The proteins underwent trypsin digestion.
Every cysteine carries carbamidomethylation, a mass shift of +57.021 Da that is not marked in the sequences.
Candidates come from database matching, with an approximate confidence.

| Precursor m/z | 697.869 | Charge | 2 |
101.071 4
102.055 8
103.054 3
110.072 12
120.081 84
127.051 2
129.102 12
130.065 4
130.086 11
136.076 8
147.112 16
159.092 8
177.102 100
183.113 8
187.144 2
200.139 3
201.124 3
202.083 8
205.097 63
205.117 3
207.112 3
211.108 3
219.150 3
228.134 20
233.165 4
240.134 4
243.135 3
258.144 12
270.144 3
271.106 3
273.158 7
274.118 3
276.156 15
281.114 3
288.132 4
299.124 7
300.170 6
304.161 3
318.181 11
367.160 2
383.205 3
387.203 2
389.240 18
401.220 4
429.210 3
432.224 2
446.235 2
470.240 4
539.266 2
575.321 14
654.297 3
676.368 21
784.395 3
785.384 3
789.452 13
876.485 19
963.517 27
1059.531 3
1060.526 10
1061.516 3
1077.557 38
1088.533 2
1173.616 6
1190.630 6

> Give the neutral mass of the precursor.
The value is 1393.723 Da, the product of (m/z − 1.00728) and 2.

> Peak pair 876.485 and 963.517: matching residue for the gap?
Difference 87.032, in line with serine (S) (residue mass 87.032).

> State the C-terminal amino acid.
Lysine, i.e. K.

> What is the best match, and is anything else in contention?
GFLNSSLTWLEK (0.99)

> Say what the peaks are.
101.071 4 [?]
102.055 8 [immonium E]
103.054 3 [?]
110.072 12 [?]
120.081 84 [immonium F]
127.051 2 [?]
129.102 12 [y1-H2O]
130.065 4 [?]
130.086 11 [y1-NH3]
136.076 8 [?]
147.112 16 [y1]
159.092 8 [immonium W]
177.102 100 [a2]
183.113 8 [internal-SL-H2O]
187.144 2 [?]
200.139 3 [internal-LN-CO]
201.124 3 [internal-SL]
202.083 8 [internal-NS]
205.097 63 [b2]
205.117 3 [?]
207.112 3 [?]
211.108 3 [?]
219.150 3 [?]
228.134 20 [internal-LN]
233.165 4 [?]
240.134 4 [?]
243.135 3 [internal-LE]
258.144 12 [y2-H2O]
270.144 3 [?]
271.106 3 [?]
273.158 7 [?]
274.118 3 [?]
276.156 15 [y2]
281.114 3 [?]
288.132 4 [internal-TW]
299.124 7 [?]
300.170 6 [b3-H2O]
304.161 3 [?]
318.181 11 [b3]
367.160 2 [?]
383.205 3 [internal-LTW-H2O]
387.203 2 [?]
389.240 18 [y3]
401.220 4 [internal-LTW]
429.210 3 [?]
432.224 2 [b4]
446.235 2 [?]
470.240 4 [?]
539.266 2 [?]
575.321 14 [y4]
654.297 3 [?]
676.368 21 [y5]
784.395 3 [?]
785.384 3 [?]
789.452 13 [y6]
876.485 19 [y7]
963.517 27 [y8]
1059.531 3 [?]
1060.526 10 [y9-NH3]
1061.516 3 [?]
1077.557 38 [y9]
1088.533 2 [?]
1173.616 6 [y10-NH3]
1190.630 6 [?]